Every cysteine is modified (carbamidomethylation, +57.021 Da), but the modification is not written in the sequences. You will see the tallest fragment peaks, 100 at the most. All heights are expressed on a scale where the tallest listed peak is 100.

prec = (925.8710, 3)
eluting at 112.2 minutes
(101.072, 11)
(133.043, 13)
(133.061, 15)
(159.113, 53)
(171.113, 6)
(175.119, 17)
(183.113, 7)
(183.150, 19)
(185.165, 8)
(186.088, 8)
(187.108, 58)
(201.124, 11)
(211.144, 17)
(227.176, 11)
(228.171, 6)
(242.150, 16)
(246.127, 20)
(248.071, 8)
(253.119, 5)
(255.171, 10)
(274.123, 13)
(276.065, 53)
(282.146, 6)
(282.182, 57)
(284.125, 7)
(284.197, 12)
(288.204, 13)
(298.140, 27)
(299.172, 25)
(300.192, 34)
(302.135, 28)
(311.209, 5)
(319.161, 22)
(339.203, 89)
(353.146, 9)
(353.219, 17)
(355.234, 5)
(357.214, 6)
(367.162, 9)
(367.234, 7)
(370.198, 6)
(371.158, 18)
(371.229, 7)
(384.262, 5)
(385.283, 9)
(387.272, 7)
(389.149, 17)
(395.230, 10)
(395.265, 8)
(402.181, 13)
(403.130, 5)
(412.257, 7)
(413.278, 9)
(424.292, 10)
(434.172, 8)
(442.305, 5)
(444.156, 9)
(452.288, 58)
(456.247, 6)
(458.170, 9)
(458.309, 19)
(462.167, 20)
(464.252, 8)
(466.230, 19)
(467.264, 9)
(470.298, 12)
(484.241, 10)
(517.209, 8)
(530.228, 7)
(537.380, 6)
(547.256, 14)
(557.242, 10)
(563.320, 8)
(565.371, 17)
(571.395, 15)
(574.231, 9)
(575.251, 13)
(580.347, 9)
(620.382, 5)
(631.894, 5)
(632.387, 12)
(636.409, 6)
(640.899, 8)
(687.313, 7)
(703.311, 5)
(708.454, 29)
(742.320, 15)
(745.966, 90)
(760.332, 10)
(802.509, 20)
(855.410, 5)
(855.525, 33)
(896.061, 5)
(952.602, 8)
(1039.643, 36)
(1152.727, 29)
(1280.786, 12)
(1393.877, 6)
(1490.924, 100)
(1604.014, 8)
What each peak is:
175.119 → y1
288.204 → y2
387.272 → y3
458.309 → y4
571.395 → y5
708.454 → y6
855.525 → y7
1039.643 → y9
1152.727 → y10
1280.786 → y11
640.899 → y11++
1393.877 → y12
1490.924 → y13
745.966 → y13++
1604.014 → y14
802.509 → y14++
187.108 → b2
302.135 → b3
462.167 → b4
575.251 → b5
703.311 → b6
760.332 → b7
632.387 → y11-NH3++
284.125 → b3-H2O
444.156 → b4-H2O
557.242 → b5-H2O
742.320 → b7-H2O
855.410 → b8-H2O
159.113 → a2
434.172 → a4
547.256 → a5
171.113 → int(GI)
183.113 → int(LS-H2O)
183.150 → int(IP-CO)
186.088 → int(QG)
201.124 → int(LS)
211.144 → int(IP)
227.176 → int(IL)
242.150 → int(LQ)
246.127 → int(CL-CO)
248.071 → int(DC-CO)
274.123 → int(CL)
276.065 → int(DC)
282.182 → int(LSV-H2O)
284.197 → int(GIL)
299.172 → int(LQG)
300.192 → int(LSV)
339.203 → int(PLQ)
355.234 → int(LQL)
371.229 → int(GILS)
389.149 → int(DCL)
402.181 → int(CLQ)
412.257 → int(LQGI)
413.278 → int(ILSV)
452.288 → int(IPLQ)
517.209 → int(DCLQ)
565.371 → int(PLQLL)
636.409 → int(PLQLLA)
101.072 → Q immonium
133.043 → C(cam) immonium
Best candidate: SVDCLQGILSVIPLQLLAFHLAVLR (0.99)
Mods: only the fixed ones; Chemical formula: C128H215N33O33S; Monoisotopic mass: 2774.5881 Da; Share of listed intensity explained: 78%; Backbone bonds with an ion: 19 of 24; Taxon: Homo sapiens; Neutral mass: 2774.591 Da; Specificity: one end was not made by the enzyme; Order not fixed by the main ion series: S1-V2, I8-V11, L17-A18

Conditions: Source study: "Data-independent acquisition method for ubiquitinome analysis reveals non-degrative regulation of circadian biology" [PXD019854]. Species: Homo sapiens. The proteins had been digested by trypsin. Instrument: Q Exactive (fragmentation by HCD).